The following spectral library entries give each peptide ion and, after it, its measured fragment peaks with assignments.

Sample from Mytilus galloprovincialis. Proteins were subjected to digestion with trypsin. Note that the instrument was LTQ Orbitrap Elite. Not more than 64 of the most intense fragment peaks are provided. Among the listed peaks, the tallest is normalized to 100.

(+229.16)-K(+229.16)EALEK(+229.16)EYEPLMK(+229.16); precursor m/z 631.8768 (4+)
101.115; 2.7,
104.053; 3.6 <Imm-M>,
132.142; 3.7,
136.076; 3.6 <Imm-Y>,
176.160; 3.4,
183.150; 4.0,
188.160; 5.1,
213.161; 2.3,
229.167; 2.4,
230.171; 39.2 <whole tag>,
248.182; 4.1,
251.248; 98.3,
253.254; 9.8,
257.256; 90.4,
261.269; 100.0,
313.260; 2.6,
329.240; 3.2,
376.277; 17.0 <y(1)>,
381.703; 2.3,
429.114; 2.6,
507.318; 28.0 <y(2)>,
520.900; 2.4,
560.337; 2.6 <b(8)³⁺>,
587.429; 5.8 <b(1)>,
616.396; 2.8,
620.402; 11.9 <y(3)>,
659.276; 2.5,
676.465; 2.6,
688.370; 2.5,
707.805; 2.6,
716.460; 5.4,
717.455; 59.6 <y(4)>,
719.451; 2.5,
772.483; 3.2,
787.429; 2.5,
825.970; 2.6,
846.496; 7.2 <y(5)>,
863.515; 2.5,
869.509; 5.6,
872.597; 2.6,
890.526; 3.9,
933.560; 6.0,
972.496; 2.8,
1009.558; 8.3 <y(6)>,
1016.640; 2.6,
1018.664; 2.8,
1026.768; 2.5,
1029.633; 5.1 <b(5)>,
1032.635; 3.0,
1046.663; 2.5,
1094.262; 3.4,
1104.667; 10.5,
1107.675; 6.3,
1145.337; 3.4,
1156.257; 3.0,
1197.079; 2.8,
1217.239; 3.6,
1285.073; 3.6,
1342.103; 2.9,
1366.189; 3.7,
1491.631; 4.6,
1552.659; 4.0,
1571.922; 3.6,
1888.800; 5.0
Conf.: 0.99

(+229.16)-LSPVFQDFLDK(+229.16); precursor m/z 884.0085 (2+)
110.071; 5.9,
112.058; 5.6,
119.164; 5.8,
136.143; 5.7,
145.320; 5.4,
157.598; 5.4,
169.133; 5.6,
188.160; 13.4,
201.191; 5.7,
214.244; 5.4,
230.170; 97.2 <whole tag>,
234.181; 6.0,
244.995; 5.8,
251.248; 100.0,
253.241; 71.2,
257.255; 65.2,
258.767; 7.3,
261.268; 86.2,
265.334; 9.4,
269.515; 5.3,
315.260; 19.8 <a(1)>,
341.580; 6.1,
343.255; 15.4 <b(1)>,
346.065; 6.4,
376.275; 45.0 <y(1)>,
376.683; 6.9,
383.555; 7.2,
386.997; 6.6,
402.293; 6.3 <a(2)>,
430.286; 33.0 <b(2)>,
450.795; 7.7,
491.303; 14.9 <y(2)>,
577.712; 7.2,
598.414; 21.7 <a(4)>,
605.377; 7.9,
615.373; 7.1,
626.410; 22.1 <b(4)>,
714.948; 8.2,
751.455; 17.9 <y(4)>,
773.648; 8.5,
844.140; 8.6,
866.481; 20.9 <y(5)>,
946.670; 9.0,
994.539; 10.1 <y(6)>,
1004.321; 10.1,
1016.561; 16.4 <b(7)>,
1069.990; 10.6,
1070.411; 10.0,
1089.701; 12.5,
1101.272; 9.9,
1117.682; 12.6,
1123.234; 10.2,
1217.746; 12.7,
1233.674; 11.0,
1259.599; 10.6,
1291.624; 10.3,
1302.014; 11.3,
1338.748; 13.3,
1476.791; 16.1,
1552.790; 11.3,
1555.861; 11.3,
1609.871; 16.3,
1612.898; 18.0,
1620.880; 13.8
Conf.: 0.99